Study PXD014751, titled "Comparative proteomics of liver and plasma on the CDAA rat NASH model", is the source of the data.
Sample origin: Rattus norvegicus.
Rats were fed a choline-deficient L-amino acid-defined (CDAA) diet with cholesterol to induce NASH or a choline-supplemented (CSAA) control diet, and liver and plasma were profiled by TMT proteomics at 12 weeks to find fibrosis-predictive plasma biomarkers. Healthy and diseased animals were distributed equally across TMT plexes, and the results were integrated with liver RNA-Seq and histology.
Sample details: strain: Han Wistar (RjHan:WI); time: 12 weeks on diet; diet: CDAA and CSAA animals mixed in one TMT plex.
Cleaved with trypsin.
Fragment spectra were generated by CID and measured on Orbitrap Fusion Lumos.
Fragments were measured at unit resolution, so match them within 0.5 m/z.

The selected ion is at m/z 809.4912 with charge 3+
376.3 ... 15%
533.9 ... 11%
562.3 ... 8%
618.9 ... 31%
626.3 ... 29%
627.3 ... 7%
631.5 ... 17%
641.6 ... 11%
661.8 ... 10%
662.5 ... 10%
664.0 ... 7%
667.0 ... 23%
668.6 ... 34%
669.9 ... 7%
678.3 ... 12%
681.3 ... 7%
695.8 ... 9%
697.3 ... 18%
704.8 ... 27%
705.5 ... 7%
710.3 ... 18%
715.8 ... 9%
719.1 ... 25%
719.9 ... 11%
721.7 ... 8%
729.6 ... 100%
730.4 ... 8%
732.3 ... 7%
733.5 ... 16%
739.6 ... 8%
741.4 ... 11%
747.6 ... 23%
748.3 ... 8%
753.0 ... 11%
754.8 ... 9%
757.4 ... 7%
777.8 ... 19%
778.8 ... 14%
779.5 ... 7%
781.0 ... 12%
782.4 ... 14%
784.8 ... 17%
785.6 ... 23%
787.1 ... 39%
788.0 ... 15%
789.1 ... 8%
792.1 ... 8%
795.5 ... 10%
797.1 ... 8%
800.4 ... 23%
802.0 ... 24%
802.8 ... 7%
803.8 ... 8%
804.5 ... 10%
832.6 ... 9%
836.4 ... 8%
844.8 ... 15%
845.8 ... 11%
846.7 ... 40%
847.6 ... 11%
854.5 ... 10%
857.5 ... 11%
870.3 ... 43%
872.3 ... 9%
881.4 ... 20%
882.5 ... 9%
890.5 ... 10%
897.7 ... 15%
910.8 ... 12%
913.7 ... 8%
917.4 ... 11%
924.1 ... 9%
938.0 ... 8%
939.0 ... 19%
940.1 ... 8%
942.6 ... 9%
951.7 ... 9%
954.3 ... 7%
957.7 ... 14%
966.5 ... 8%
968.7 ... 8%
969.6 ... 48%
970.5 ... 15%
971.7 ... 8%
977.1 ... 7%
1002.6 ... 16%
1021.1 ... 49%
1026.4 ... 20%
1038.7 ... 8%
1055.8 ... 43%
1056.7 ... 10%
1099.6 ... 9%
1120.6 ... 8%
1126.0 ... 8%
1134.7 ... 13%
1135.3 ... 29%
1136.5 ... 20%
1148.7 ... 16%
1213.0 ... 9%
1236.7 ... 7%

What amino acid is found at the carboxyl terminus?
Lysine (K)

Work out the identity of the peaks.
376.3 -> y1; 533.9 -> b8++; 626.3 -> b4; 627.3 -> b4 M+1; 681.3 -> y8++; 729.6 -> y9++; 733.5 -> y2; 739.6 -> b5; 787.1 -> y10++; 804.5 -> y3; 844.8 -> y11++; 854.5 -> b6; 957.7 -> y13++; 969.6 -> b7; 970.5 -> b7 M+1; 1026.4 -> b15++; 1055.8 -> y15++; 1148.7 -> y6

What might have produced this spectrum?
1. [TMT6plex]-SPVLLDDPVLC[Carbamidomethyl]AIAK[TMT6plex]K[TMT6plex] 0.99

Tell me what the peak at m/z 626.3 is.
The ion b4 gives the peak at m/z 626.3; it corresponds to the first 4 residues (SPVL), charge 1+.